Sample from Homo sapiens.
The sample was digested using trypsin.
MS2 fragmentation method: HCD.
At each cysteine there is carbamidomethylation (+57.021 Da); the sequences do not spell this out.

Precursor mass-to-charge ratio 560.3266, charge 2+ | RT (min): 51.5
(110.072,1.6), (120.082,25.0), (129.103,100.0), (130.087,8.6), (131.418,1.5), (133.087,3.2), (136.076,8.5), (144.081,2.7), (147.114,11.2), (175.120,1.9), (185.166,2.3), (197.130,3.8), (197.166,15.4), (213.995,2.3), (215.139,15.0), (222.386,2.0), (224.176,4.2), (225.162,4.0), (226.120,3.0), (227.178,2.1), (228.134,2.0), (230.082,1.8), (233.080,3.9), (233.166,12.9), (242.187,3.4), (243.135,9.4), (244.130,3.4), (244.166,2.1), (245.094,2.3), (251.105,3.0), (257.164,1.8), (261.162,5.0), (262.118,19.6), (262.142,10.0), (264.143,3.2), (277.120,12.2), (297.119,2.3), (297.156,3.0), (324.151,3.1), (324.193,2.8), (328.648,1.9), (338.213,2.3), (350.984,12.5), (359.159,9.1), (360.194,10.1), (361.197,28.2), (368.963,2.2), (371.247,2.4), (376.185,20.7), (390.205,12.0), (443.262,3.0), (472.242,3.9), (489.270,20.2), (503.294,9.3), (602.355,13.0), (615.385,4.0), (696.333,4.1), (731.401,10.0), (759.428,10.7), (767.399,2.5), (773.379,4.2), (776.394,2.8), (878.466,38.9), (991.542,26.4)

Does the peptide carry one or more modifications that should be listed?
No reportable modification.

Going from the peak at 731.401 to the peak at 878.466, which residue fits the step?
The gap equals 147.065 and corresponds to phenylalanine (F), which has a residue mass of 147.068.

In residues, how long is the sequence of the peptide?
A total of 9 residues.

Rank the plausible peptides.
KLFEILNDK, high

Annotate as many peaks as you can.
  147.11 y1 +K
  262.14 y2 +D
  376.19 y3 +N
  489.27 y4 +L
  602.36 y5 +I
  731.40 y6 +E
  878.47 y7 +F
  242.19 b2 +KL
  129.10 y1-18
  130.09 y1-17
  244.13 y2-18
  359.16 y3-17
  472.24 y4-17
  224.18 b2-18
  225.16 b2-17
  371.25 b3-18
  390.21 internal LFE
  120.08 imm F